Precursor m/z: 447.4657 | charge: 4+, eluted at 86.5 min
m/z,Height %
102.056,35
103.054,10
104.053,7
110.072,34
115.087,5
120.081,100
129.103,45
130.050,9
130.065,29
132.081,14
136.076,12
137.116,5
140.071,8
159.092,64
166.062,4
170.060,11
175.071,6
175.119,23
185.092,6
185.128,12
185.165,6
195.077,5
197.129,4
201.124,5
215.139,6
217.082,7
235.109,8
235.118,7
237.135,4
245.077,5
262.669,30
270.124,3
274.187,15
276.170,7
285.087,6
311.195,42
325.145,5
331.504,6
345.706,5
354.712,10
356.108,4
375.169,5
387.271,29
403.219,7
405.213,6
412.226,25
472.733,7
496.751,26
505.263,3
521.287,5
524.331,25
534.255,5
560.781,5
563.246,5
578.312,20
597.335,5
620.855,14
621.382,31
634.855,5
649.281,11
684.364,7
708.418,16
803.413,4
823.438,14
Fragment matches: 102.056 = imm(E); 110.072 = imm(H); 120.081 = imm(F); 159.092 = imm(W); 175.119 = y1+; 185.092 = internal SP; 217.082 = internal ED-CO; 235.118 = internal PH; 245.077 = internal ED; 262.669 = y4++; 274.187 = y2+; 276.170 = b2+; 311.195 = y5++; 325.145 = b5++; 345.706 = y6-H2O++; 354.712 = y6++; 387.271 = y3+; 403.219 = y7-H2O++; 405.213 = b3+; 412.226 = y7++; 496.751 = y8-NH3++; 505.263 = y8++; 524.331 = y4+; 534.255 = b4+; 560.781 = y9-H2O++; 621.382 = y5+; 649.281 = b5+; 708.418 = y6+; 823.438 = y7+
Best candidate: FKEEDEWDSPHIVR [0.99]
Modifications: none
Theoretical neutral mass: 1785.8322 Da
Bond coverage: 12 of 13
Protein: Prolyl 4-hydroxylase subunit alpha-2 (P4HA2, O15460)
Location: 327-340
Species: Homo sapiens
Order not shown by the fragments: F1-K2

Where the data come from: The material is from Homo sapiens. Fragmented using HCD.